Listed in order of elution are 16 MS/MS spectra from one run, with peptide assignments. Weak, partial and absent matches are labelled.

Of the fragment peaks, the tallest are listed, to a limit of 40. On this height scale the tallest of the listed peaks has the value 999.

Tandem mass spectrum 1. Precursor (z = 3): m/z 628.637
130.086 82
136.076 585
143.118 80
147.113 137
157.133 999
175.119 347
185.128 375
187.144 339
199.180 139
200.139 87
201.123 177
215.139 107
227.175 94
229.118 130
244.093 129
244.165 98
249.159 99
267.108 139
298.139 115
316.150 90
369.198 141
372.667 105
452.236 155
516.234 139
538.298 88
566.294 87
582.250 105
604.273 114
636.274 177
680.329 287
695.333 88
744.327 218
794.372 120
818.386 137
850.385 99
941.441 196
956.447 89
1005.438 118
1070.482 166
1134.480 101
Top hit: N[+0.9840]IIASLHEFNPMM[+15.9949]GHR
Estimated confidence: fairly high
Other candidates: N[+0.9840]IIASLHEFNPM[+15.9949]MGHR, very low
The peaks do not settle the modification site.
Calculated mass: 1882.8818 Da
Order not shown by the fragments: N1-I2, I3-L6, F9-N10, P11-M12, G14-H15
Fragment matches (best match): y1 (175.119); y6-CH4SO (680.329); y6 (744.327); y8-CH4SO (941.441); a2 (201.123); y10^2 (636.274); y9-CH4SO (1070.482); y4-CH4SO (452.236); y3 (369.198); y4 (516.234); b2 (229.118); y7-CH4SO (794.372); y8 (1005.438); y10-CH4SO^2 (604.273); y6^2 (372.667); y9 (1134.480)

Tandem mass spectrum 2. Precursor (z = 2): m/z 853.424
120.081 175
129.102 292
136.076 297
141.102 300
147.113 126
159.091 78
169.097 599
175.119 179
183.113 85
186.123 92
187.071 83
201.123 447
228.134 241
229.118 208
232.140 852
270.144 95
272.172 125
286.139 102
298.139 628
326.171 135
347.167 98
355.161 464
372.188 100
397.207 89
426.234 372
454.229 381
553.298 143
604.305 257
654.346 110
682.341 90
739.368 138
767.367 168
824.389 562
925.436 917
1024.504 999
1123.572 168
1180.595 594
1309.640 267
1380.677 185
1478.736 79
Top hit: no reliable match

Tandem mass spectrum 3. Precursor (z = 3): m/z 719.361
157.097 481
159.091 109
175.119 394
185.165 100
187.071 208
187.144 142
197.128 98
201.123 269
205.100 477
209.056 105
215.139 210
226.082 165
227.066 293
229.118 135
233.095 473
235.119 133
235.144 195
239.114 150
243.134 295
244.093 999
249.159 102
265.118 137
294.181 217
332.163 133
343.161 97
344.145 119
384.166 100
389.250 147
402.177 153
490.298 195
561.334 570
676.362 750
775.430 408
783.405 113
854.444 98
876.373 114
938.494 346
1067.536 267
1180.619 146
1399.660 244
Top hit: TMVTAEGEGVIEYVDATTIR at M+1
Estimated confidence: high
Calculated mass: 2154.0515 Da
Order not shown by the fragments: T1-M2, T4-G9, T18-I19
Fragment matches: internal-GEG (244.093); y6 (676.362); y5 (561.334); internal-GV (157.097); a2 (205.100); b2 (233.095); y7 (775.430); y1 (175.119); y8 (938.494); internal-IE (243.134); internal-VT (201.123); y9 (1067.536); internal-TI (215.139); internal-EG (187.071); y4 (490.298); internal-GEG-H2O (226.082); y3 (389.250); y10 (1180.619); internal-TI-CO (187.144); b3 (332.163); b9 (876.373); internal-TI-H2O (197.128); internal-GEGV (343.161)

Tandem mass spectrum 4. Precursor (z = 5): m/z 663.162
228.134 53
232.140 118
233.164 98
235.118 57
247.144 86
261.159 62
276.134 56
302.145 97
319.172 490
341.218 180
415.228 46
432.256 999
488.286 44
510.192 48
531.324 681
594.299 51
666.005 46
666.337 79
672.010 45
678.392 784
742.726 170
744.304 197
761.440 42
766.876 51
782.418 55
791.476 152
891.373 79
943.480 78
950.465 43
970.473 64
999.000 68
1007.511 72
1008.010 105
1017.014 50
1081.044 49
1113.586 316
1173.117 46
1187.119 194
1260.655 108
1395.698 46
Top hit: unassigned

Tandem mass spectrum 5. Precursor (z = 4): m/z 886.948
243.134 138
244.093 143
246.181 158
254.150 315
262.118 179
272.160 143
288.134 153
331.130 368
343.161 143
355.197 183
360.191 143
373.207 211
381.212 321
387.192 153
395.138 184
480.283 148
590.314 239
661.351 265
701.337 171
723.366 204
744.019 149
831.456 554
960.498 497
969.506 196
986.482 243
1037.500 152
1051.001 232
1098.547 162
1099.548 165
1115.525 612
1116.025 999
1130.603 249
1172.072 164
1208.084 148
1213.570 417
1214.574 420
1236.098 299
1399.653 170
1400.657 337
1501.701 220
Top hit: C[+57.0215]SFVC[+57.0215]PHAAIRPFVLTDEELAGIEGLATQDVK at M+1
Estimated confidence: fairly high
Calculated mass: 3542.7538 Da
Order not shown by the fragments: C1-F3, V4-D17, G25-L26, T28-D30, V31-K32
Fragment matches: b19^2 13C (1116.025); b19^2 (1115.525); y8 (831.456); y9 (960.498); b22^2 (1236.098); y6 (661.351); y11 (1130.603); b17^2 (986.482); y5 (590.314); b18^2 (1051.001); b3 (395.138); b20^2 (1172.072); y2 (246.181); b19^3 (744.019); internal-QDV (343.161)

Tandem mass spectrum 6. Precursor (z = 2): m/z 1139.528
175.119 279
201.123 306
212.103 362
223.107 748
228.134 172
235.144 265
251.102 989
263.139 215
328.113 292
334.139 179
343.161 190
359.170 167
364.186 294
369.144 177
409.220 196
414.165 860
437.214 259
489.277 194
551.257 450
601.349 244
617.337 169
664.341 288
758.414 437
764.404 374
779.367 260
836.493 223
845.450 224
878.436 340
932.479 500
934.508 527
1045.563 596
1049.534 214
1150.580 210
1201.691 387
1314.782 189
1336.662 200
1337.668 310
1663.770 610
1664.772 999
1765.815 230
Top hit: SYYVTPDDWTDAVFQNSLR at M+1
Estimated confidence: high
Calculated mass: 2276.0386 Da
Order not shown by the fragments: S1-Y2, V4-T5, P6-D8, A12-V13, N16-L18
Fragment matches: y14 13C (1664.772); b2 (251.102); b3 (414.165); a2 (223.107); y14 (1663.770); y8 (934.508); y6 (764.404); y11 13C (1337.668); internal-YVT (364.186); internal-PDD (328.113); y1 (175.119); y9 (1049.534); y10 (1150.580); y11 (1336.662); y4 (489.277); y5 (617.337)

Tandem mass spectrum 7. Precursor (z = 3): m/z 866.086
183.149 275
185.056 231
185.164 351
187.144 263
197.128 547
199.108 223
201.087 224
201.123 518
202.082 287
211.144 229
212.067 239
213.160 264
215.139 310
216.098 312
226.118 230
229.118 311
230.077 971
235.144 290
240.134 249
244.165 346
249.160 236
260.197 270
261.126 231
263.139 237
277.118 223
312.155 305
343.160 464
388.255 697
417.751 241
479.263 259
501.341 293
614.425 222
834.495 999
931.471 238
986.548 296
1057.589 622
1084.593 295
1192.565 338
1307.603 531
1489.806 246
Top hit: DNIM[+15.9949]MVEGEMKEVSEQDLIGALK at M+1
Estimated confidence: fairly high
Calculated mass: 2594.2278 Da
Order not shown by the fragments: D1-N2, M4-S14, E15-D17, G20-A21, L22-K23
Fragment matches: b2 (230.077); y4 (388.255); b3 (343.160); y9 (986.548); y5 (501.341); a2 (202.082); y2 (260.197); b2-H2O (212.067); y6 (614.425)

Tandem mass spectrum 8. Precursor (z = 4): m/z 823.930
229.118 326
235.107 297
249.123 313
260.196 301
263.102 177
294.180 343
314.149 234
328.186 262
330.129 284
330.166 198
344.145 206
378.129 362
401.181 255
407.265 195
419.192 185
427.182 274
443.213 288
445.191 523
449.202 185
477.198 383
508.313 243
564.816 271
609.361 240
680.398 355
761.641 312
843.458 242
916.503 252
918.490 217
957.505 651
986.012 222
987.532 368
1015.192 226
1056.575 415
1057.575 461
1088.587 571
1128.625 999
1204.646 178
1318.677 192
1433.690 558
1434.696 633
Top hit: TFPSFSLGWNIAHENFWKPLENTVNTLK at M+2
Estimated confidence: low
Other candidates: TFPSFSLGWNIAHEN[+0.9840]FWKPLENTVNTLK at M+1, very low
Either deamidation, or the instrument picked a heavier isotope.
Fragment matches (best match): y10 (1128.625); b2 (249.123); y2 (260.196); y10^2 (564.816); y14-H2O^2 (843.458); y8 (918.490)

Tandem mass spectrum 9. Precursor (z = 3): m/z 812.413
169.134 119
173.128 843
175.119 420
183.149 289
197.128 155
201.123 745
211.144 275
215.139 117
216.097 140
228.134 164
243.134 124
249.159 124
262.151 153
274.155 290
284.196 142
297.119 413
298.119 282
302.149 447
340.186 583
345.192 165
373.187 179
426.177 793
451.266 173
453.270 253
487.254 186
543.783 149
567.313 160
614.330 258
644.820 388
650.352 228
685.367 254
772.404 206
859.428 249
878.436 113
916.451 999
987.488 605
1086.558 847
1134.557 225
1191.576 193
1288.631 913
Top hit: TVFPLELNTMPGFAGSSAYYLR at M+1
Estimated confidence: fairly high
Calculated mass: 2433.2039 Da
Order not shown by the fragments: T1-V2, F3-M10, Y20-L21
Fragment matches: y8 (916.451); y12 (1288.631); a2 (173.128); b2 (201.123); y9 (987.488); internal-PLE (340.186); internal-PGF (302.149); y1 (175.119); y12^2 (644.820); internal-PL-CO (183.149); internal-PL (211.144); y4 (614.330); y5 (685.367); internal-PLEL (453.270); y7 (859.428); y10 (1134.557); y6 (772.404); y11 (1191.576); internal-FPLE (487.254); internal-PGFA (373.187); y3 (451.266); internal-LN (228.134); internal-PLELN (567.313); internal-NT (216.097); internal-LE (243.134); internal-LE-CO (215.139)

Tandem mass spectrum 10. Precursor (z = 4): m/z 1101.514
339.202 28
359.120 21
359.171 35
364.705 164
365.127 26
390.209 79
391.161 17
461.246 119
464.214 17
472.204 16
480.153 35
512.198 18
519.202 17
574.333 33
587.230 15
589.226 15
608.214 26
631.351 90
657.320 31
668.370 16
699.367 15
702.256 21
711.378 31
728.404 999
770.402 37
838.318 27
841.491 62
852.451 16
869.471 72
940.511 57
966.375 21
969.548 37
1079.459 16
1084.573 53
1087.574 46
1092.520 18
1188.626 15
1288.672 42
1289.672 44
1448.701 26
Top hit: VLKDENAVAFTTNFDDLGDADIDDPNFC[+57.0215]GFDQIPGLASQR at M+2
Estimated confidence: low
Other candidates: VLKDENAVAFTTN[+0.9840]FDDLGDADIDDPNFC[+57.0215]GFDQIPGLASQR at M+1, very low; VLKDENAVAFTTNFDDLGDADIDDPN[+0.9840]FC[+57.0215]GFDQIPGLASQR at M+1, very low
Either deamidation, or the instrument picked a heavier isotope.
Fragment matches (best match): y7 (728.404); y7^2 (364.705); y4 (461.246); y6 (631.351); y3 (390.209); b8 (869.471); y8 (841.491); b9 (940.511); y10 (1084.573); b10 (1087.574); b12 (1289.672); y12 (1288.672); b7 (770.402); y9 (969.548); internal-PNF (359.171); internal-C[+57.0215]GFD (480.153); y5 (574.333); y7-NH3 (711.378); internal-QIP (339.202); internal-FC[+57.0215]G (365.127); y13 (1448.701); internal-DEN (359.120); internal-FC[+57.0215]GF (512.198); internal-FDQ (391.161); internal-PNFC[+57.0215] (519.202); internal-FTTN (464.214); b8-NH3 (852.451); b6 (699.367); b11 (1188.626)

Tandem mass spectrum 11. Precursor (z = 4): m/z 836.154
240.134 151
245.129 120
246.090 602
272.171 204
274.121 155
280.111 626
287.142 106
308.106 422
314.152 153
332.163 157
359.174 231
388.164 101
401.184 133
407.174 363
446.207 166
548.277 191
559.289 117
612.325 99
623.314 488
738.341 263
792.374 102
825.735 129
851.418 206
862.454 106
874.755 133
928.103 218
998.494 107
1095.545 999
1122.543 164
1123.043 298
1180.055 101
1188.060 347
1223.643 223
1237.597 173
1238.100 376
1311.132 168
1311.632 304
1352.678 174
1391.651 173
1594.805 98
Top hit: SLMNIC[+57.0215]FVMNDEYKELEKPFLDFATER at M+2
Estimated confidence: high
Calculated mass: 3338.5662 Da
Order not shown by the fragments: S1-M3, N10-K14, E15-L16, F23-R27
Fragment matches: y9 (1095.545); internal-C[+57.0215]F-CO (280.111); internal-MN (246.090); y5 (623.314); internal-C[+57.0215]F (308.106); y20^2 13C (1238.100); internal-C[+57.0215]FV (407.174); y19^2 (1188.060); y21^2 13C (1311.632); y18^2 13C (1123.043); y6 (738.341); internal-LMN (359.174); y10 (1223.643); y7 (851.418); y9^2 (548.277); y11 (1352.678); y20^2 (1237.597); y21^2 (1311.132); b4 (446.207); y18^2 (1122.543); b3 (332.163); internal-IC[+57.0215] (274.121); b3-H2O (314.152); internal-PF (245.129); b5 (559.289); y8 (998.494); y19^3 (792.374); internal-NIC[+57.0215] (388.164); y10^2 (612.325); y13 (1594.805)

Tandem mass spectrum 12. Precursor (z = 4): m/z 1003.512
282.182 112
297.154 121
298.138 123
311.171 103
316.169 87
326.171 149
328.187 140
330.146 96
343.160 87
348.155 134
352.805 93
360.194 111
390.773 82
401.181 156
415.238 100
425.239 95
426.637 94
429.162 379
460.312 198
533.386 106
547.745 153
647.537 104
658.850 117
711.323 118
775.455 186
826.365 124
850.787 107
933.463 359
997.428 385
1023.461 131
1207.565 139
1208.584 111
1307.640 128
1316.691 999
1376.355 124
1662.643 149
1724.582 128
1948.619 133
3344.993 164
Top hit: GIASM[+15.9949]YAATDPLVIVDGAPYSASLSNIPTDDIESVTVLK at M+1
Estimated confidence: low
Other candidates: GIASM[+15.9949]YAATDPLVIVDGAPYSASLSN[+0.9840]IPTDDIESVTVLK, very low
Either deamidation, or the instrument picked a heavier isotope.
Fragment matches (best match): y12 (1316.691); b10 (997.428); internal-PTDD (429.162); y4 (460.312); y7 (775.455); internal-DPL (326.171); internal-IVD (328.187); b12 (1207.565); internal-PYS (348.155); y12^2 (658.850); b4-H2O (311.171); internal-PYS-H2O (330.146); internal-DPLV (425.239); internal-VDGA (343.160)

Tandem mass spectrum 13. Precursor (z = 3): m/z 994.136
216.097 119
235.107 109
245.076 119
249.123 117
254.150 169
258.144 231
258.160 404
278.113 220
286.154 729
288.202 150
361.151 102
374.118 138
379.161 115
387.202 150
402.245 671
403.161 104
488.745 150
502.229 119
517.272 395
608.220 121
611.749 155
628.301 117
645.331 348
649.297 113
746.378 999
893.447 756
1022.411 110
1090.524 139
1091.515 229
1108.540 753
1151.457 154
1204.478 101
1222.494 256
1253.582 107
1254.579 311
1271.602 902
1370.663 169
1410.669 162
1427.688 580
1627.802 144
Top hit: VWTDFEDEEALSLGVYNTYTQDNLR at M+2
Estimated confidence: fairly high
Calculated mass: 2977.3618 Da
Order not shown by the fragments: V1-W2, E6-E8, L11-Y19, L24-R25
Fragment matches: y6 (746.378); b2 (286.154); y3 (402.245); a2 (258.160); y4 (517.272); y5 (645.331); b10 (1222.494); internal-SLG (258.144); internal-YN (278.113); b9 (1151.457); b3 (387.202); y2 (288.202); internal-EDE (374.118); internal-NT (216.097); internal-ED (245.076); b4 (502.229); y5-NH3 (628.301); internal-YNT (379.161); b5 (649.297); b8 (1022.411); internal-WTD (403.161); internal-YNT-H2O (361.151); b10-H2O (1204.478)

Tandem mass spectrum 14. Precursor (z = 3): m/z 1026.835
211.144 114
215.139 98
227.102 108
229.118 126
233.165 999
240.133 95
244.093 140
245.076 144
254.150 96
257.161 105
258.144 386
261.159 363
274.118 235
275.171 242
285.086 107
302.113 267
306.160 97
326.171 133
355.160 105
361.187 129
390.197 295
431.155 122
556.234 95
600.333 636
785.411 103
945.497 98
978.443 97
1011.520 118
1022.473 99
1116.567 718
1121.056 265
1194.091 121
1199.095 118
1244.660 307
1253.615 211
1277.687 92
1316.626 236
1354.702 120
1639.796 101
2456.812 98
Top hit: LFWDEFSSWYLEMVKPAYGQPIDQK at M+1
Estimated confidence: fairly high
Calculated mass: 3076.4681 Da
Order not shown by the fragments: L1-F2, W3-E5, F6-V14, P16-Y18, G19-Q20, P21-I22, Q24-K25
Fragment matches: a2 (233.165); y10 (1116.567); y5 (600.333); y2-NH3 (258.144); b2 (261.159); y11 (1244.660); y3 (390.197); internal-WD (302.113); y2 (275.171); internal-SW (274.118); internal-DE (245.076); internal-DQ (244.093); internal-PID (326.171); internal-ID (229.118); internal-WDE (431.155); y20^2 (1194.091); internal-PI (211.144); y2-H2O (257.161); y7 (785.411)

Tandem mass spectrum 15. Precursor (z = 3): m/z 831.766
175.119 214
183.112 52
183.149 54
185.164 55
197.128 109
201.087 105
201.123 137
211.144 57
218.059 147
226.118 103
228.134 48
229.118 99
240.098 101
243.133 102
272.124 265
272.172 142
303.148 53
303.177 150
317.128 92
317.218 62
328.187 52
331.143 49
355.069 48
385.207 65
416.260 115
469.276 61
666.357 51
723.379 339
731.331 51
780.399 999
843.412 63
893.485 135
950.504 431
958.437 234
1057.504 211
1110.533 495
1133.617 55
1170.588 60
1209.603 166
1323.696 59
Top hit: AAELSEEIDVLLVC[+57.0215]GIGGSYLGAR at M+1
Estimated confidence: high
Calculated mass: 2491.2628 Da
Order not shown by the fragments: A1-E3, S5-I8, S19-Y20, G22-A23
Fragment matches: y8 (780.399); y11 (1110.533); y10 (950.504); y7 (723.379); b3 (272.124); b9 (958.437); y1 (175.119); b10 (1057.504); y12 (1209.603); y3 (303.177); internal-C[+57.0215]G (218.059); internal-LS (201.123); y9 (893.485); y4 (416.260); internal-AE (201.087); internal-EL (243.133); internal-ID (229.118); internal-VC[+57.0215]G (317.128); b4 (385.207); b8 (843.412); b11 (1170.588); internal-LS-H2O (183.112); internal-IDV (328.187); y6 (666.357); internal-C[+57.0215]GI (331.143); internal-GIG (228.134)

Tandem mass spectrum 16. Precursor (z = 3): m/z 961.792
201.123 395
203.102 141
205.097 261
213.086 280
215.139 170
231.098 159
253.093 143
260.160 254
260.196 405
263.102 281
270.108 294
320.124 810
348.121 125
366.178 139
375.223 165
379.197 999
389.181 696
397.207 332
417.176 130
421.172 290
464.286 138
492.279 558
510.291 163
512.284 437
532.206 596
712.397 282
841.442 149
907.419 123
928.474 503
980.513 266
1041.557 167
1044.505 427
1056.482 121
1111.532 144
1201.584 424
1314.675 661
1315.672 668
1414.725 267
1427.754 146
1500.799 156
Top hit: ETGFDITAASEMMAILC[+57.0215]LSESLHDLK at M+1
Estimated confidence: fairly high
Calculated mass: 2881.3548 Da
Order not shown by the fragments: E1-T2, G3-A14, S21-L22, L25-K26
Fragment matches: internal-GFD (320.124); y11 13C (1315.672); y11 (1314.675); b5-H2O (532.206); y8 (928.474); y4 (512.284); y10 (1201.584); y2 (260.196); b3-H2O (270.108); internal-TGFD (421.172); y6 (712.397); b2-H2O (213.086); y9 (1041.557); y3 (375.223); b2 (231.098); y7 (841.442); y12 (1427.754); a2 (203.102); internal-LHD (366.178); b4-H2O (417.176); internal-SEM (348.121)

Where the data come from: Digestion of the proteins employed trypsin. Acquisition details: instrument Q Exactive, fragmentation HCD.